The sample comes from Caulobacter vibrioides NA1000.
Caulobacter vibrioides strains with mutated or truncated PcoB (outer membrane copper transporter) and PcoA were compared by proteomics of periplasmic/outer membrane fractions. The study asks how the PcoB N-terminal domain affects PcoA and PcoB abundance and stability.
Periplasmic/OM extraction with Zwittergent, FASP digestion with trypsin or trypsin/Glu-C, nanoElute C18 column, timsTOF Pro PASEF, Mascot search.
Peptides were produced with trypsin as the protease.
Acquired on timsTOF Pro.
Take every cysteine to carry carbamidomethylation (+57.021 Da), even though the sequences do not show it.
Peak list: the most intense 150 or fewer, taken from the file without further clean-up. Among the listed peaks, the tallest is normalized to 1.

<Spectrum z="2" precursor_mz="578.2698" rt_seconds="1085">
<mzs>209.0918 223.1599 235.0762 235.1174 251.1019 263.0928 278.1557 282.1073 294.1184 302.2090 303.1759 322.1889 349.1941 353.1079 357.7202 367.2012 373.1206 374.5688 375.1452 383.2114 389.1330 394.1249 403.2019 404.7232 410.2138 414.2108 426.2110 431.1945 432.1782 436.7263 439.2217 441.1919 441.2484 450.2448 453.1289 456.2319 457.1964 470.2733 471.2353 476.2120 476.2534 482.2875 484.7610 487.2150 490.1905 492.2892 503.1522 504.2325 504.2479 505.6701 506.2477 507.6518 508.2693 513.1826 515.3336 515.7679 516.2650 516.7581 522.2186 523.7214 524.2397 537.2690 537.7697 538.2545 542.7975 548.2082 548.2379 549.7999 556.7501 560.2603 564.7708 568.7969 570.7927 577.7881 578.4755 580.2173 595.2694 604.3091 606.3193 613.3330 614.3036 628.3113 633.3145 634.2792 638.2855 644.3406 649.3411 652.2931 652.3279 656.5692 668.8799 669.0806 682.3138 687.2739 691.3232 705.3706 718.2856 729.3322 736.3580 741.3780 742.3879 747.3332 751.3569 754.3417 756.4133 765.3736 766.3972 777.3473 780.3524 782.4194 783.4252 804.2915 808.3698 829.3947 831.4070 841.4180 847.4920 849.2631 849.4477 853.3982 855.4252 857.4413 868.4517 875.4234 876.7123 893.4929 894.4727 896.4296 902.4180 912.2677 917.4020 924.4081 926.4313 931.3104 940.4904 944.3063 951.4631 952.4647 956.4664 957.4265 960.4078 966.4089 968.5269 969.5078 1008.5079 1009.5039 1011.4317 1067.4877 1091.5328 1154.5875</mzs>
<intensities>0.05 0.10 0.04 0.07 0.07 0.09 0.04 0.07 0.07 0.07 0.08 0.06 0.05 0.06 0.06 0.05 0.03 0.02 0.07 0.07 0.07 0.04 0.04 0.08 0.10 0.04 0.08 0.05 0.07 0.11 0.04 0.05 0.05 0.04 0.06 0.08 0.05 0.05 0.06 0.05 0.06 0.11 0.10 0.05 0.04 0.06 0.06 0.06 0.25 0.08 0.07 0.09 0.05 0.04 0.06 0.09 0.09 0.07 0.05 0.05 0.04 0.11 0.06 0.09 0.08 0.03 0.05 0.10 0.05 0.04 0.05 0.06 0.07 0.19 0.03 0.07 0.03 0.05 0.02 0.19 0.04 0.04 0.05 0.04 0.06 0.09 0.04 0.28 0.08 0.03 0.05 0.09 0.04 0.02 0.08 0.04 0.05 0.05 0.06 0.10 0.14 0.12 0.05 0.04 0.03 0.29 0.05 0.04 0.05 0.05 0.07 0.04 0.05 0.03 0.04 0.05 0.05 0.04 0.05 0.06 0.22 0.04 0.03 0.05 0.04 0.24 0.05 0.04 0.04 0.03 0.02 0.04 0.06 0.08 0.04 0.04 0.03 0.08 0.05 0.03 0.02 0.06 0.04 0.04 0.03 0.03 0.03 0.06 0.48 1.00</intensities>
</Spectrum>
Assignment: M(ox)DKIGADFDK
Reliability: good
Molecular formula: C49H78N12O18S | Explained intensity: 12% | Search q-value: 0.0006 | Protein's organism: Caulobacter vibrioides | Precursor neutral mass: 1154.525 Da | Residues whose order the peaks leave open: D2-K3, F8-K10
Ion assignments:
- a2, 235.0762
- a4, 476.2534
- b4-NH3, 487.2150
- b4, 504.2479
- y4, 524.2397
- y5, 595.2694
- b6-H2O, 614.3036
- y6-H2O, 634.2792
- y6, 652.2931
- b7-H2O, 729.3322
- b7, 747.3332
- y7, 765.3736
- y9, 1008.5079
- y9+i, 1009.5039